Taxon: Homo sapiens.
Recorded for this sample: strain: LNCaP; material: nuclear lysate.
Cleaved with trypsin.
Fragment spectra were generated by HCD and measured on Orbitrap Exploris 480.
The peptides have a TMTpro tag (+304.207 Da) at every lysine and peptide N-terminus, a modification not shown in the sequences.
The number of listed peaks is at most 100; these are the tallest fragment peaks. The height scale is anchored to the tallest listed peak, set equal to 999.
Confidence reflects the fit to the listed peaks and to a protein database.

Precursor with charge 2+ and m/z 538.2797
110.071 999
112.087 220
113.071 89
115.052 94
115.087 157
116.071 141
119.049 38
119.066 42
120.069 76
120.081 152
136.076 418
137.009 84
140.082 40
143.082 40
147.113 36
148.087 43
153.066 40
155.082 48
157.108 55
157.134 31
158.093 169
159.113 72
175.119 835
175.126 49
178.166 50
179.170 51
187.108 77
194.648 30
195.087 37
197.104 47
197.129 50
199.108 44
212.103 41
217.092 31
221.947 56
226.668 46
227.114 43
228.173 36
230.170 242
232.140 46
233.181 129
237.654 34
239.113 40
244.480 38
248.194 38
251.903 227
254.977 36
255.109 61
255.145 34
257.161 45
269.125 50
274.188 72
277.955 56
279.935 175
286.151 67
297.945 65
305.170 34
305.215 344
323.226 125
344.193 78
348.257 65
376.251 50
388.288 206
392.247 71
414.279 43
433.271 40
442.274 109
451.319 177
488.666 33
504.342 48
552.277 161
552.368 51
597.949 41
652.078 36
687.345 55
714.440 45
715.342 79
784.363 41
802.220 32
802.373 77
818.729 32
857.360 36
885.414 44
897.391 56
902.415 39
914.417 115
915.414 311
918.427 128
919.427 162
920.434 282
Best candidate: SCGYSVR (95%)
Molecular formula: C39[13C]7H75N11[15N]2O14S
Precursor mass error: -0.4 ppm
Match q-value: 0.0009
Source protein: ATP-dependent RNA helicase A (DHX9, Q08211)
Location: 468-474
Species: Homo sapiens
Neutral mass: 1074.545 Da
Peak assignments:
- 175.119: y1
- 274.188: y2
- 392.247: b1
- 552.277: b3
- 715.342: b4
- 802.373: b5
- 157.108: y1-H2O
- 158.093: y1-NH3
- 257.161: y2-NH3
- 344.193: y3-NH3
- 784.363: b5-H2O
- 687.345: a4
- 112.087: immonium R-NH3
- 136.076: immonium Y
- 305.215: cleaved tag